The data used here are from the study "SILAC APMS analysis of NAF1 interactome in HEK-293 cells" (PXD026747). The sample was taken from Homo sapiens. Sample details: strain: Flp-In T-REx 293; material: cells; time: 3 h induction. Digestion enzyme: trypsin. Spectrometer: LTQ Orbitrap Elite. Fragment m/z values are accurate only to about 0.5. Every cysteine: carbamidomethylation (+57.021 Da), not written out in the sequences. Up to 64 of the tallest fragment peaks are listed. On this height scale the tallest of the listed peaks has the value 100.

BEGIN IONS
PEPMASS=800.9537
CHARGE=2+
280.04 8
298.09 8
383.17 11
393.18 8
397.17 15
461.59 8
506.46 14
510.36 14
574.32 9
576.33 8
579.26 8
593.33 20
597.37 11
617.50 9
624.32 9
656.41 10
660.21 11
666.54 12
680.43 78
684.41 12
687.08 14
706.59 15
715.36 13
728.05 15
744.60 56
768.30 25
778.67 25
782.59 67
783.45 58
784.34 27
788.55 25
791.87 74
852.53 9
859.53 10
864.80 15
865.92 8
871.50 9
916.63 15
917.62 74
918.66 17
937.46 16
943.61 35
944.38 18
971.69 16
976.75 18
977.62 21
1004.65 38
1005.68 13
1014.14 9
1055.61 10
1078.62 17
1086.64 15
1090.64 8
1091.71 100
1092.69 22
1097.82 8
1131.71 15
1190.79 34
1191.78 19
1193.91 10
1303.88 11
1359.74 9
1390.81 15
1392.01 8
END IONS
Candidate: IPSIVSSPLNSPLDR[+6.0201] (confidence 0.99)
PTMs: a heavy SILAC label on R15 | Calculated mass: 1599.8928 Da | Backbone bonds with an ion: 9 of 14 | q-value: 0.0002 | Precursor neutral mass: 1599.893 Da | Residues the ladder does not order: P8-N10, P12-R15
Peak labels: b3 (298.09), y4 (506.46), b5 (510.36), y5 (593.33), b6 (597.37), b7-H2O (666.54), b7 (684.41), y14++ (744.60), prec-H2O++ (791.87), y8 (917.62), y8 iso1 (918.66), y9 (1004.65), y9 iso1 (1005.68), b11-NH3 (1078.62), y10 (1091.71), y10 iso1 (1092.69), y11 (1190.79), y11 iso1 (1191.78), y12 (1303.88), y13 (1390.81), y13 iso1 (1392.01)